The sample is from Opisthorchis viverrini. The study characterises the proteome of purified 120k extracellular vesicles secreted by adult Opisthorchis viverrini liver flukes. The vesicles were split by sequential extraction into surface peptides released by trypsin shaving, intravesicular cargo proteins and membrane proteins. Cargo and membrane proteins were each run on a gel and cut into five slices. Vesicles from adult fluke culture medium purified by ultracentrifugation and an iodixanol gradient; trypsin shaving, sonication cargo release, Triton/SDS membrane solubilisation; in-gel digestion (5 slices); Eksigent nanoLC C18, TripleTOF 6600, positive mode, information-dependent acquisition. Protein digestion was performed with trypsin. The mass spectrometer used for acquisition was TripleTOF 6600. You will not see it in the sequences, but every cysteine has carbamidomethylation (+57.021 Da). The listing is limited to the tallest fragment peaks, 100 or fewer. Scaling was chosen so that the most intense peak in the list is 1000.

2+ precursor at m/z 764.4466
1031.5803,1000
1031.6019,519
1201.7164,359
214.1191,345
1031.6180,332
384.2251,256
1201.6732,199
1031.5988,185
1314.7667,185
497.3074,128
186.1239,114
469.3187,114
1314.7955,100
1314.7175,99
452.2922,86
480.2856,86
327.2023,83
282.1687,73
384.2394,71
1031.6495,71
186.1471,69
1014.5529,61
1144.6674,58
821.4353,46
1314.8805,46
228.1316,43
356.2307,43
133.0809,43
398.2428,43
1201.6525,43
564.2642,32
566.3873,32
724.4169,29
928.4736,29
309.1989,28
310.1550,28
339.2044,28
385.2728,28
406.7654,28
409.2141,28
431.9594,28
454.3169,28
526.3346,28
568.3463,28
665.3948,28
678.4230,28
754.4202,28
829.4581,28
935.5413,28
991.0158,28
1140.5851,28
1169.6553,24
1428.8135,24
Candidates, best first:
  NVIGIPLEALVSFR - 0.90
Mods: none
Chemical formula: C71H118N18O19
Backbone bonds with an ion: 6 of 13
Species: Opisthorchis viverrini
Peaks accounted for: y9 1031.5803; b2 214.1191; b4 384.2251; y11 1201.6732; y12 1314.7667; b5 497.3074; a2 186.1239; b5-NH3 480.2856; b3 327.2023; y9-NH3 1014.5529; y10 1144.6674; y7 821.4353; a4 356.2307; b3-H2O 309.1989; y3 409.2141